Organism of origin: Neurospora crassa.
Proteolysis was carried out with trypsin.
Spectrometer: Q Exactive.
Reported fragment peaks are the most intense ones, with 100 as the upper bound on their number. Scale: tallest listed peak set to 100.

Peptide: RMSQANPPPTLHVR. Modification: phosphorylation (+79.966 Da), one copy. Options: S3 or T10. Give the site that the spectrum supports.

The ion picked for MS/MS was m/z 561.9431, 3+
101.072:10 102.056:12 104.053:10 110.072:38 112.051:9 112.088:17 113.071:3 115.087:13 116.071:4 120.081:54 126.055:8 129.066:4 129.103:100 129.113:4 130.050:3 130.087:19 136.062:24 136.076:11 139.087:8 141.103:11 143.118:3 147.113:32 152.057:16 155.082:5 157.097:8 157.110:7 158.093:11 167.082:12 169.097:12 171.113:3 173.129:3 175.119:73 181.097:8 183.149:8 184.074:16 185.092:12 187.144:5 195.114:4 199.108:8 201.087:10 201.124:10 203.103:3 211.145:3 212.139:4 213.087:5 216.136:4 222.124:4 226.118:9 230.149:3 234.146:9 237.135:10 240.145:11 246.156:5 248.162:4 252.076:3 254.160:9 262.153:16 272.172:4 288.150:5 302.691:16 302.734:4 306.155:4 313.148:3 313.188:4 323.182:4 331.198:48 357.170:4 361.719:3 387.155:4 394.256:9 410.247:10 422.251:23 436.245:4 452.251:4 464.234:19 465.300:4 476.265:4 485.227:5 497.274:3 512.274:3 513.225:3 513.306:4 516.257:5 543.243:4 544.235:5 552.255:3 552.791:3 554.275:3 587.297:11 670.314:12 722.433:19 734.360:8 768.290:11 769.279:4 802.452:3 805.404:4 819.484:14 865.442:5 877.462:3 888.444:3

On the basis of y6 at 722.433, b6 at 768.290 and y7 at 819.484, the site that fits is S3, not T10. The peptide is RMS(+79.97)QANPPPTLHVR, with the modification on S3.

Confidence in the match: 0.99
Matched peaks: 175.119 -> y1; 110.072 -> Imm-H; 722.433 -> y6; 112.088 -> Imm-R-17; 819.484 -> y7; 670.314 -> b6-98; 158.093 -> y1-17; 768.290 -> b6; 101.072 -> Imm-Q; 410.247 -> y7^2; 104.053 -> Imm-M; 254.160 -> y4-17^2; 157.110 -> y1-18; 485.227 -> b4-98; 288.150 -> b2; 357.170 -> b3-98; 313.188 -> y5^2; 129.113 -> a1; 802.452 -> y7-17; 361.719 -> y6^2